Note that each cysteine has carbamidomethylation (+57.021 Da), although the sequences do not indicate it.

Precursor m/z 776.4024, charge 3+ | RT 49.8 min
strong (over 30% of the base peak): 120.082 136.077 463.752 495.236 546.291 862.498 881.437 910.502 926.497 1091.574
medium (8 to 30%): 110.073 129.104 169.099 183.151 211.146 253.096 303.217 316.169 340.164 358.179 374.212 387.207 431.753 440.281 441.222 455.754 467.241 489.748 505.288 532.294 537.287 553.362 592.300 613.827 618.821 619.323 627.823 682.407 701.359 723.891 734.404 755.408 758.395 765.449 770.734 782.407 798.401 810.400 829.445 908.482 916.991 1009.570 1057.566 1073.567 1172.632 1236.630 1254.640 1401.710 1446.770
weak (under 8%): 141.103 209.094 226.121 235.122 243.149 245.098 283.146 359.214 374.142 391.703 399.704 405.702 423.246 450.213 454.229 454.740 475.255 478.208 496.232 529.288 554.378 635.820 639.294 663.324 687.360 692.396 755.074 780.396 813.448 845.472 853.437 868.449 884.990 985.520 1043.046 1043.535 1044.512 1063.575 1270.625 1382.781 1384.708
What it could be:
  NKDHPAFAPLYFPM[Oxidation]ELHRK [99%]
Chemical formula: C108H159N29O27S
Error: +7.4 ppm
Organism: Homo sapiens
Ion assignments: y2+ 303.217; y3+ 440.281; y4+ 553.362; y5+ 682.407; y6+ 829.445; y7+ 926.497; y7++ 463.752; y8+ 1073.567; y8++ 537.287; y9+ 1236.630; y9++ 618.821; y11+ 1446.770; y11++ 723.891; y15++ 916.991; y16++ 985.520; b2+ 243.149; b3+ 358.179; b4+ 495.236; b6+ 663.324; b7+ 810.400; b7++ 405.702; b8+ 881.437; b8++ 441.222; b9++ 489.748; b10+ 1091.574; b10++ 546.291; b11+ 1254.640; b11++ 627.823; b12+ 1401.710; b12++ 701.359; y1-H2O+ 129.104; y3-NH3+ 423.246; y6-CH4SO+ 765.449; y7-CH4SO+ 862.498; y7-H2O+ 908.482; y7-CH4SO++ 431.753; y8-CH4SO+ 1009.570; y8-CH4SO++ 505.288; y9-CH4SO+ 1172.632; y11-CH4SO+ 1382.781; y15-CH4SO++ 884.990; b2-NH3+ 226.121; b3-H2O+ 340.164; b4-NH3+ 478.208; a4+ 467.241; a7+ 782.407; a8+ 853.437; a10+ 1063.575; p-CH4SO+++ 755.074; p-NH3+++ 770.734; int. PA-CO 141.103; int. PA 169.099; int. PL-CO 183.151; int. PL 211.146; int. HP 235.122; int. PM[Oxidation] 245.098; int. DH 253.096; int. PAF 316.169; int. PM[Oxidation]E 374.142; int. PLY 374.212; int. PAFA 387.207; immonium H 110.073; immonium F 120.082; immonium Y 136.077; y9++ isotope 619.323; p-CH4SO+++ isotope 755.408

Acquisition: The sample under study is from Homo sapiens. The protein sample was treated with trypsin for digestion. Note that fragmentation was by HCD.